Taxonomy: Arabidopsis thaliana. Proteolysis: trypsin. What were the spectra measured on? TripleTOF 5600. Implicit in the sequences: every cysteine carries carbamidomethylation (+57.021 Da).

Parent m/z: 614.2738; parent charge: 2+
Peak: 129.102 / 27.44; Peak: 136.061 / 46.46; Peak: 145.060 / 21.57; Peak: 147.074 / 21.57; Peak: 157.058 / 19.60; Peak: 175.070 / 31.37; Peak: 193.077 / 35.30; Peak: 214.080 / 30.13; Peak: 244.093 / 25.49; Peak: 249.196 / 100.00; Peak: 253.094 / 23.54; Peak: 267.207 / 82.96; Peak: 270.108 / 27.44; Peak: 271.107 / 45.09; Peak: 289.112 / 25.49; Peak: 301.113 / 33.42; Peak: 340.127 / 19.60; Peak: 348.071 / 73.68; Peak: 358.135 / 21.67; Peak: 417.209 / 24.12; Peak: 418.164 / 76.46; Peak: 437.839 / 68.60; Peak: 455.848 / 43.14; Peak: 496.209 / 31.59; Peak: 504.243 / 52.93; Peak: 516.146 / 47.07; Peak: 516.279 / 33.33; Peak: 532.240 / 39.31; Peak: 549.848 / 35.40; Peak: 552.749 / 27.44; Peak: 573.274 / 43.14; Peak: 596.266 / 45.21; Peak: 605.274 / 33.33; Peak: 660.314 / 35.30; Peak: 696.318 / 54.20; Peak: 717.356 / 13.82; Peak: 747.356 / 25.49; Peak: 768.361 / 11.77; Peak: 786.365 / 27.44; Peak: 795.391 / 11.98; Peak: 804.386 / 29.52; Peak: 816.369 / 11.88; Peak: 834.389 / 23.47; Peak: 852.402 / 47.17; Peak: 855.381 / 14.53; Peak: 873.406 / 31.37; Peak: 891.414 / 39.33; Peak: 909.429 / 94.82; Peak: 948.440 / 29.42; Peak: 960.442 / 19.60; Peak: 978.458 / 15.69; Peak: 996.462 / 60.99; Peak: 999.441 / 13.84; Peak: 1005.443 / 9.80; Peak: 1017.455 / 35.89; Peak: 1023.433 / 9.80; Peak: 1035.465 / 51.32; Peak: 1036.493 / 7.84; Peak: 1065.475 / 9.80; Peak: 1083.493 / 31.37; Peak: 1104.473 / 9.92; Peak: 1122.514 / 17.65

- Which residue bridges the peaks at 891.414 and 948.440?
  Taking the difference yields 57.026, in agreement with glycine (G), residue mass 57.021.

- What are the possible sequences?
  GSSSGGVKSSGGSSS [firm, 99%]

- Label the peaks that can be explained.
  145.060 -> b2; 175.070 -> y2-H2O; 214.080 -> b3-H2O; 289.112 -> int SSGG; 301.113 -> b4-H2O; 358.135 -> b5-H2O; 504.243 -> a7; 532.240 -> b7; 552.749 -> b14-H2O++; 605.274 -> precursor-H2O++; 696.318 -> y8; 747.356 -> b9; 795.391 -> y9; 816.369 -> b10-H2O; 834.389 -> b10; 852.402 -> y10; 873.406 -> b11-H2O; 891.414 -> b11; 909.429 -> y11; 948.440 -> b12; 978.458 -> y12-H2O; 996.462 -> y12; 1017.455 -> b13-H2O; 1035.465 -> b13; 1065.475 -> y13-H2O; 1083.493 -> y13; 1104.473 -> b14-H2O; 1122.514 -> b14

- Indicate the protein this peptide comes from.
  Keratin, type II cytoskeletal 1 (KRT1, P04264, Homo sapiens), residues 617 to 631.

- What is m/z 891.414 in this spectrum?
  The peak at m/z 891.414 is the ion b11, which here means the first 11 residues (GSSSGGVKSSG), charge 1+.